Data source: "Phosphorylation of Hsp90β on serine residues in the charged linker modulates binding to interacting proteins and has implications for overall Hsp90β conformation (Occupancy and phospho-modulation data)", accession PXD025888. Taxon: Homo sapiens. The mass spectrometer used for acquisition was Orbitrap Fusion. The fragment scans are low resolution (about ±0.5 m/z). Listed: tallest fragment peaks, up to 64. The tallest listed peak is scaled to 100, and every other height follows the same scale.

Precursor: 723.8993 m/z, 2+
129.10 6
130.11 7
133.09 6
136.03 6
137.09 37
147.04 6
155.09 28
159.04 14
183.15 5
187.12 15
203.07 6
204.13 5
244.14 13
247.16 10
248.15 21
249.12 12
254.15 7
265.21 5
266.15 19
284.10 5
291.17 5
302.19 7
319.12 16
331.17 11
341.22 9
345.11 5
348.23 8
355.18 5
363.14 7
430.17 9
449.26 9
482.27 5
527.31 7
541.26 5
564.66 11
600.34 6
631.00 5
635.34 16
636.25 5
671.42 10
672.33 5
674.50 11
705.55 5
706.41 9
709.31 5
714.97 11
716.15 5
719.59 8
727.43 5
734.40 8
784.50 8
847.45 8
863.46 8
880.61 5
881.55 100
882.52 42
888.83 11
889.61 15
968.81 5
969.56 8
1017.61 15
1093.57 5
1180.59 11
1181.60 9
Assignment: VSDQK[Label:13C(6)15N(2)]PLGSWSVK[Label:13C(6)15N(2)]
Confidence in the match: confident, 99%
Explained intensity: 50%
Source protein: Nucleolar protein 11 (NOL11, Q9H8H0)
Observed mass: 1445.784 Da
Order taken from the database: G8-S9
Peak annotations: y1-H2O = 137.09 | y1 = 155.09 | b2 = 187.12 | y2 = 254.15 | b3-H2O = 284.10 | b3 = 302.19 | y3 = 341.22 | b4 = 430.17 | y4 = 527.31 | y11^2 = 631.00 | a6 = 635.34 | y6 = 671.42 | y6+i = 672.33 | y12^2 = 674.50 | precursor-H2O^2 = 714.97 | y7 = 784.50 | y8-H2O = 863.46 | y8 = 881.55 | y8+i = 882.52 | y9 = 1017.61